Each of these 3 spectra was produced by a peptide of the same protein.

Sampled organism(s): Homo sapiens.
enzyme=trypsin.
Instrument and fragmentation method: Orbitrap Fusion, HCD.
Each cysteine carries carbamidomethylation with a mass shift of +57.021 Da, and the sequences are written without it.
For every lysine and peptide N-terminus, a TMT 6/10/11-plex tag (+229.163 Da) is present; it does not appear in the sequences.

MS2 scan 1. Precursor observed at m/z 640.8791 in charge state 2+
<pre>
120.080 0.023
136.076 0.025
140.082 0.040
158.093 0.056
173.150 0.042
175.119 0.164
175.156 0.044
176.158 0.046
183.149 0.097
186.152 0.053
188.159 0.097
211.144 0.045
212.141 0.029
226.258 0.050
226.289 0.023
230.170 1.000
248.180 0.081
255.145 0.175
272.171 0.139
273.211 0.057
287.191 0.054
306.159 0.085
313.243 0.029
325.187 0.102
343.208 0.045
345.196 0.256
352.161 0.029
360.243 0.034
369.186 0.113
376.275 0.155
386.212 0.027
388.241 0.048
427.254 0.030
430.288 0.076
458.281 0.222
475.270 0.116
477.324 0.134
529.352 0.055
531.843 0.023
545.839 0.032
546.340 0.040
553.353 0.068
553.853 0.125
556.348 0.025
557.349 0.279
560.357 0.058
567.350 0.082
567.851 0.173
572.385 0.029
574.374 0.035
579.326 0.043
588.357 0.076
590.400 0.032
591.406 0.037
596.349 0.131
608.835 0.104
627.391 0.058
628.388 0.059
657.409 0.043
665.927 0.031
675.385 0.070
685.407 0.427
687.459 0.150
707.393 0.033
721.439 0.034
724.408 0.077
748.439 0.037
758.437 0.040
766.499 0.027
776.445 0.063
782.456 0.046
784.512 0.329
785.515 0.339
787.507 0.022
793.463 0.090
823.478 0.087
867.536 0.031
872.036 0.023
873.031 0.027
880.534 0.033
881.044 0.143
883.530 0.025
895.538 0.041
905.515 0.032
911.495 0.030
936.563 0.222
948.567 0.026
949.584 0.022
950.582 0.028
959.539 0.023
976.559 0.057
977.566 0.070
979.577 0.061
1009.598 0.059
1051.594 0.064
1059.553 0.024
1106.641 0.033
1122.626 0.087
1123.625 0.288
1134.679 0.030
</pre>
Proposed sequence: DLVQPINPR
Confidence: 99%
Marked peaks: {"175.119": "y1", "272.171": "y2", "386.212": "y3", "596.349": "y5", "724.408": "y6", "823.478": "y7", "936.563": "y8", "345.196": "b1", "458.281": "b2", "557.349": "b3", "685.407": "b4", "782.456": "b5", "895.538": "b6", "1106.641": "b8", "158.093": "y1-NH3", "255.145": "y2-NH3", "369.186": "y3-NH3", "579.326": "y5-NH3", "430.288": "a2", "529.352": "a3", "657.409": "a4", "325.187": "int(VQP)", "230.170": "whole tag"}

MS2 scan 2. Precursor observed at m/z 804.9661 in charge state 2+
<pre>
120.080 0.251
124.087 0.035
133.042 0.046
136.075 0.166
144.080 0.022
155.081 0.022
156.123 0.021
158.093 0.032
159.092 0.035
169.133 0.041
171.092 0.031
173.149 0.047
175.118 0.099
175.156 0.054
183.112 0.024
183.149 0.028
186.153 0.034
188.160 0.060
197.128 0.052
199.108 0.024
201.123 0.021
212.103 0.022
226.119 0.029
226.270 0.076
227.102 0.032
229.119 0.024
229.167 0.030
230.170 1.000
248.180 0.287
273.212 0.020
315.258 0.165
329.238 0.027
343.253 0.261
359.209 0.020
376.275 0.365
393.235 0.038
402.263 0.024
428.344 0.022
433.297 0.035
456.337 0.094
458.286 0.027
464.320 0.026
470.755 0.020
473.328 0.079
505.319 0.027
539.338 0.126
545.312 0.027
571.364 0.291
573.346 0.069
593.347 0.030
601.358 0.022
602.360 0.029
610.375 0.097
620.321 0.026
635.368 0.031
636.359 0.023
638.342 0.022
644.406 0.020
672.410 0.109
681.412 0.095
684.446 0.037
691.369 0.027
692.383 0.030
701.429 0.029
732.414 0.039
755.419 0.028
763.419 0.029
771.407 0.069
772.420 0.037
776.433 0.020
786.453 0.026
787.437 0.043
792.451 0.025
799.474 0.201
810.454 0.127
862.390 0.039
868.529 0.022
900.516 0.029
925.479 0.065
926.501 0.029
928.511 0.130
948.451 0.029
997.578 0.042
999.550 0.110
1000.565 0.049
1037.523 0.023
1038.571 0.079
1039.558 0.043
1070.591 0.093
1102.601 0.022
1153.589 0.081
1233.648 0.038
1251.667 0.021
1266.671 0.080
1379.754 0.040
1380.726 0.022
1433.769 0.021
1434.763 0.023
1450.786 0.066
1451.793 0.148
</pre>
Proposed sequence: LLDLDEAAYK
Confidence: 99%
Marked peaks: {"376.275": "y1", "539.338": "y2", "610.375": "y3", "681.412": "y4", "810.454": "y5", "925.479": "y6", "1038.571": "y7", "1153.589": "y8", "1266.671": "y9", "343.253": "b1", "456.337": "b2", "571.364": "b3", "684.446": "b4", "799.474": "b5", "928.511": "b6", "999.550": "b7", "1070.591": "b8", "1233.648": "b9", "593.347": "y3-NH3", "792.451": "y5-H2O", "315.258": "a1", "428.344": "a2", "900.516": "a6", "136.075": "Imm-Y", "230.170": "whole tag"}

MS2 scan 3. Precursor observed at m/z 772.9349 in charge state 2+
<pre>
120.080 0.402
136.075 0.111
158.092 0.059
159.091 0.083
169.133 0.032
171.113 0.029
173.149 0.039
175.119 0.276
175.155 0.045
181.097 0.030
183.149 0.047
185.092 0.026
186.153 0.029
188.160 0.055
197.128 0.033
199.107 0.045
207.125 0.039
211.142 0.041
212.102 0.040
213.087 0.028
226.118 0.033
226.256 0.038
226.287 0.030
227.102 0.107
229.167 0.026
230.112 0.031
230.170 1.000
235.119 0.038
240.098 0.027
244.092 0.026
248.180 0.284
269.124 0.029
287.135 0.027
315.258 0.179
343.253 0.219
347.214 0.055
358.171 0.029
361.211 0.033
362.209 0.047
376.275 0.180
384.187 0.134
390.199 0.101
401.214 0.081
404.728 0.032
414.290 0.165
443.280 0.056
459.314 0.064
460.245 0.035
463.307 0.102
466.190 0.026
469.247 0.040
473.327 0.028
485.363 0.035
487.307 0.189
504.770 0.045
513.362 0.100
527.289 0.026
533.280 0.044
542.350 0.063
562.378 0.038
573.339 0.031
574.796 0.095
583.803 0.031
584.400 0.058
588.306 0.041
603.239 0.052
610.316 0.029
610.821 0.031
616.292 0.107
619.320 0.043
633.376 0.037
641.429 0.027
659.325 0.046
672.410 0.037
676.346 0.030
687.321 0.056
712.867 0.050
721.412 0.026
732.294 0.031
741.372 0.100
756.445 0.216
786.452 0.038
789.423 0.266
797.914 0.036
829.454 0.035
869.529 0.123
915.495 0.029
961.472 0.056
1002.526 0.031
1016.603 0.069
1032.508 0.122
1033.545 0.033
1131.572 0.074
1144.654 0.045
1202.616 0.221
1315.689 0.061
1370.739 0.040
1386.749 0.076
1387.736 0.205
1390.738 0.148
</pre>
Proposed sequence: IAVAGDLFQPER
Confidence: 99%
Marked peaks: {"175.119": "y1", "401.214": "y3", "676.346": "y5", "789.423": "y6", "961.472": "y8", "1032.508": "y9", "1131.572": "y10", "1202.616": "y11", "343.253": "b1", "414.290": "b2", "513.362": "b3", "584.400": "b4", "756.445": "b6", "869.529": "b7", "1016.603": "b8", "1144.654": "b9", "1370.739": "b11", "158.092": "y1-NH3", "287.135": "y2-NH3", "384.187": "y3-NH3", "315.258": "a1", "485.363": "a3", "244.092": "int(AGD)", "120.080": "Imm-F", "230.170": "whole tag"}

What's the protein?
Growth arrest-specific protein 6 (GAS6, Q14393).

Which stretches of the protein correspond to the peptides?
IAVAGDLFQPER (403-414), DLVQPINPR (432-440), LLDLDEAAYK (652-661).

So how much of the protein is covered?
Coverage: 31 of 678 residues, 5%.